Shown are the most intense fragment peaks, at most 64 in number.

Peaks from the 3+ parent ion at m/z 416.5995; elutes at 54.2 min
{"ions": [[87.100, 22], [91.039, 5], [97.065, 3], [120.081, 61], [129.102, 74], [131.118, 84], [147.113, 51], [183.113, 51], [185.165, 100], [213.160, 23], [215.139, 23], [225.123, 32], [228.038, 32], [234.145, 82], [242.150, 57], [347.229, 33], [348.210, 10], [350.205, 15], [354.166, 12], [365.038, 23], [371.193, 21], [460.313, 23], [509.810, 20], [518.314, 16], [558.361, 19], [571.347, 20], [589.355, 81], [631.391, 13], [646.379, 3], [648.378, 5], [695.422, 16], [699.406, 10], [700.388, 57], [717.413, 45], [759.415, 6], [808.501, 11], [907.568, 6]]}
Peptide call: VIQVLHGLQLK
Estimated confidence: very strong, 99%
Molecular formula: C58H102N16O14 | Monoisotopic mass: 1246.7761 Da | Precursor error: +0.4 ppm | Share of listed intensity explained: 30% | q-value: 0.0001 | From protein: PHD finger protein 20 (Phf20, Q8BLG0) | Residues: 755-765 | Stretches of unproven order: V1-I2, G7-L10
Peak labels:
129.102,y1-H2O
147.113,y1
185.165,a2
213.160,b2
348.210,y6(2+)
509.810,y9-NH3(2+)
518.314,y9(2+)
558.361,y5
695.422,y6
808.501,y7
907.568,y8

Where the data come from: Sample origin: Mus musculus. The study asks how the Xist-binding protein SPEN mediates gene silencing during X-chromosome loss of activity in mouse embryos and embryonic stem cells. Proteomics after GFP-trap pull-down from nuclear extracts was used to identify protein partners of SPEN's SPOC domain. Sample conditions: material: nuclear extract; extract: GFP-trap immunoprecipitate. The digestion used trypsin. Run on Q Exactive HF-X, fragmented with HCD.